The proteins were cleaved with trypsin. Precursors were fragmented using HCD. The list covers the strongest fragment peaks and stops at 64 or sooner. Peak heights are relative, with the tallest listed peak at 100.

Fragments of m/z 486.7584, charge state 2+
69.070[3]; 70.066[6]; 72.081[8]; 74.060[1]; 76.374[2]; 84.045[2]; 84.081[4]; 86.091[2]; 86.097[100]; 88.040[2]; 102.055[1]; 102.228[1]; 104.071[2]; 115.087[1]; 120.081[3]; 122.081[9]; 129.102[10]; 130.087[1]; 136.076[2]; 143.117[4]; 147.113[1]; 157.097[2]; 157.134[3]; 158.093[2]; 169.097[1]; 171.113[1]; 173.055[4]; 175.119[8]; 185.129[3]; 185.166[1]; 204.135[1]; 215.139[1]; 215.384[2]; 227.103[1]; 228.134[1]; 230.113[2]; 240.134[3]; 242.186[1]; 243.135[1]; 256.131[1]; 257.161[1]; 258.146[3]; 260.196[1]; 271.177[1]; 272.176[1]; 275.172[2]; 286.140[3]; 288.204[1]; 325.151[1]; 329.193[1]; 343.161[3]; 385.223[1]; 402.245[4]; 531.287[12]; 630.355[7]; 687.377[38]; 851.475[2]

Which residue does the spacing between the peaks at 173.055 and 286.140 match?
Peak-to-peak difference 113.085; matches leucine or isoleucine (L/I), residue mass 113.084.

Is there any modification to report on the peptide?
No modifications to list.

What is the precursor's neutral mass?
971.502 Da; that is (m/z − 1.00728) times 2.

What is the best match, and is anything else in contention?
1) DGIGVENLR (almost certain, 99%)

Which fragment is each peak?
ion	m/z
immonium V	72.081
immonium E-H2O	84.045
immonium L/I	86.097
a1	88.040
immonium E	102.055
int. GV-CO	129.102
int. GI-CO	143.117
int. GV	157.097
y1-NH3	158.093
int. GI	171.113
b2	173.055
y1	175.119
int. NL	228.134
a3	258.146
y2-NH3	271.177
b3	286.140
y2	288.204
b4-H2O	325.151
b4	343.161
y3-NH3	385.223
y3	402.245
y4	531.287
y5	630.355
y6	687.377

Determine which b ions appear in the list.
b2, b3 and b4.

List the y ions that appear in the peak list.
y1, y2, y3, y4, y5 and y6.

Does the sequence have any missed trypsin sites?
There are none.

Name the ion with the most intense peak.
Assignment for m/z 86.097: immonium L/I, i.e. the immonium ion of leucine or isoleucine.